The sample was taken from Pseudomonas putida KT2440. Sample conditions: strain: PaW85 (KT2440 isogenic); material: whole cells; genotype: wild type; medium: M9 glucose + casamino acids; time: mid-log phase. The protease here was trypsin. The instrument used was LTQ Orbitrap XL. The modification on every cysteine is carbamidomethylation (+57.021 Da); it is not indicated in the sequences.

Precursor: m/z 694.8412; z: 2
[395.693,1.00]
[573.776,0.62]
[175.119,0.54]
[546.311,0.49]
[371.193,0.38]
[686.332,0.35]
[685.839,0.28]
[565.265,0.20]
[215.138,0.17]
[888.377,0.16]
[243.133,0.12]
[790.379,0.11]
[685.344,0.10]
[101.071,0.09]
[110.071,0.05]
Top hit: LEQLDEDSQRR [0.99]
Modified residues: none
Elemental formula: C55H93N19O23
Mass error: -1.0 ppm
From protein: Histidine--tRNA ligase (hisS, Q88PJ6)
Stretches of unproven order: L1-E2, L4-D5, E6-D7, S8-R10
Fragment ions: 175.119 -> y1 +R; 546.311 -> y4 +SQR; 790.379 -> y6 +ED; 395.693 -> y6(2+); 573.776 -> y9(2+) +QLD; 243.133 -> b2 +LE; 371.193 -> b3 +Q; 888.377 -> y7-NH3; 565.265 -> y9-NH3(2+); 215.138 -> a2; 685.839 -> precursor-H2O(2+); 686.332 -> precursor-NH3(2+); 101.071 -> imm. Q